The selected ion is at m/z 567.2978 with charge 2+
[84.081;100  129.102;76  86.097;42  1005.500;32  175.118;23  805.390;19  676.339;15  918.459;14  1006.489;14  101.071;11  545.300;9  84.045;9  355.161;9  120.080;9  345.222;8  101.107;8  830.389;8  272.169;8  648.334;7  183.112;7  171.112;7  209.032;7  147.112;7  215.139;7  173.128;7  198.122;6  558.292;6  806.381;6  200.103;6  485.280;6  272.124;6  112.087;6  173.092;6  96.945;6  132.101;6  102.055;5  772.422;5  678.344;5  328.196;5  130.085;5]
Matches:
#1 KSIEMAEGLR	near certain
Mods: none; Formula: C47H84N14O16S; Calculated mass: 1132.5910 Da; Precursor error: -8.8 ppm; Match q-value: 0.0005
Peaks accounted for: 175.118: y1 | 345.222: y3 | 545.300: y5 | 676.339: y6 | 805.390: y7 | 918.459: y8 | 1005.500: y9 | 328.196: y3-NH3 | 198.122: b2-H2O | 101.107: a1 | 558.292: parent-H2O(2+) | 84.045: E-H2O immonium | 84.081: K-NH3 immonium | 86.097: L/I immonium | 102.055: E immonium | 112.087: R-NH3 immonium

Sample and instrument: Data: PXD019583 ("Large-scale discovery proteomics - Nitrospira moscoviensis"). The sample was obtained from Nitrospira moscoviensis. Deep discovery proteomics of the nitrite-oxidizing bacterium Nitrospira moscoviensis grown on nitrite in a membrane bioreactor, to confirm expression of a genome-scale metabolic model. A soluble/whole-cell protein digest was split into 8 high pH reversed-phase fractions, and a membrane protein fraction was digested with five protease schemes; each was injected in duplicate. Sample conditions: run type: fraction series; strain: M-1; genome: NZ_CP011801.1; material: cells; medium: NOB mineral salts medium with nitrite; setting: membrane bioreactor, steady state; extract: soluble protein fraction, high pH reversed-phase fractionated; fraction: high pH fraction 2. Enzyme used for proteolysis: trypsin. Data acquired on Q Exactive.